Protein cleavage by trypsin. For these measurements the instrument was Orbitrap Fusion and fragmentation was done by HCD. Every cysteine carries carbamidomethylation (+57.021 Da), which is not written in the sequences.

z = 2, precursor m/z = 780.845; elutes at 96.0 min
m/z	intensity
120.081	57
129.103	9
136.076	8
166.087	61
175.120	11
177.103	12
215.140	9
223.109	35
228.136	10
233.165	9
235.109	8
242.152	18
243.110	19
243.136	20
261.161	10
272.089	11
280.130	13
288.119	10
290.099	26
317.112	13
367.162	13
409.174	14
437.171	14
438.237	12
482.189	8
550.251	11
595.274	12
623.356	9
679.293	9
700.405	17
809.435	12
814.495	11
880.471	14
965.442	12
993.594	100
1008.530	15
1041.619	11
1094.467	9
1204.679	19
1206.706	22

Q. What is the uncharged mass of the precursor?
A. It is 1559.675 Da, since (m/z − 1.00728) × 2 gives that value.

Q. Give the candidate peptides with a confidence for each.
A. SSDFLESAELDSGGF (confident, 99%)

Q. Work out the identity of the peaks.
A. 166.087: y1 +F; 223.109: y2 +G; 280.130: y3 +G; 367.162: y4 +S; 482.189: y5 +D; 595.274: y6 +L; 290.099: b3 +SSD; 437.171: b4 +F; 550.251: b5 +L; 679.293: b6 +E; 272.089: b3-H2O; 409.174: a4; 288.119: int. ESA; 317.112: int. DSGG; 120.081: imm. F

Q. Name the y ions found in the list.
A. y1, y2, y3, y4, y5 and y6.

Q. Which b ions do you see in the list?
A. b3, b4, b5 and b6.